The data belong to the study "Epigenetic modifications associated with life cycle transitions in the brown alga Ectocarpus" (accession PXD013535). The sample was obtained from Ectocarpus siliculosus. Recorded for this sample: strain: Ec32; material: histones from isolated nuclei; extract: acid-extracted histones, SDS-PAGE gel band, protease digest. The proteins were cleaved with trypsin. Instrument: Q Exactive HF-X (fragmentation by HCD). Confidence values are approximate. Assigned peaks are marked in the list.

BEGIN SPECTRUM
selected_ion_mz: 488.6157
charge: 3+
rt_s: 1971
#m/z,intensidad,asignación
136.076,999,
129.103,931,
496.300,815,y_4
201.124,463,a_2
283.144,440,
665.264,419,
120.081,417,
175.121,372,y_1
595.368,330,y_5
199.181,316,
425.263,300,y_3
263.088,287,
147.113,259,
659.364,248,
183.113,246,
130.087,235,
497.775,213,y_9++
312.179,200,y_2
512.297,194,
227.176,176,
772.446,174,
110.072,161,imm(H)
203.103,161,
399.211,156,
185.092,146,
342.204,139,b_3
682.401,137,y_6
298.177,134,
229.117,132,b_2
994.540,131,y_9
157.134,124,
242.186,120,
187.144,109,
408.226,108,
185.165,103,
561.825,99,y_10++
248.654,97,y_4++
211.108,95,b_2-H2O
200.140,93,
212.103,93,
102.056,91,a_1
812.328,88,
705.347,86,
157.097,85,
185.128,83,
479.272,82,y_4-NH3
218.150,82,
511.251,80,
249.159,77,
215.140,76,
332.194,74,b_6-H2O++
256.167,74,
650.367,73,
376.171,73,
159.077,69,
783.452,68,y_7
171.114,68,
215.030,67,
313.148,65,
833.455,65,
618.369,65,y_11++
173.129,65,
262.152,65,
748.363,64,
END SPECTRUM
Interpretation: EVLKPNTSVALHR [almost certain]
Formula: C64H110N20O19
Monoisotopic mass: 1462.8256 Da
Explained intensity: 33%
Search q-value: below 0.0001
Protein match: AAA+ ATPase domain-containing protein (Esi_0079_0040, D7G6R8)
Species: Ectocarpus siliculosus
Looks chimeric with: TTLFLHSR (2+), giving 203.103 (b_2), 262.152 (y_2), 399.211 (y_3), 512.297 (y_4), 659.364 (y_5), 772.446 (y_6)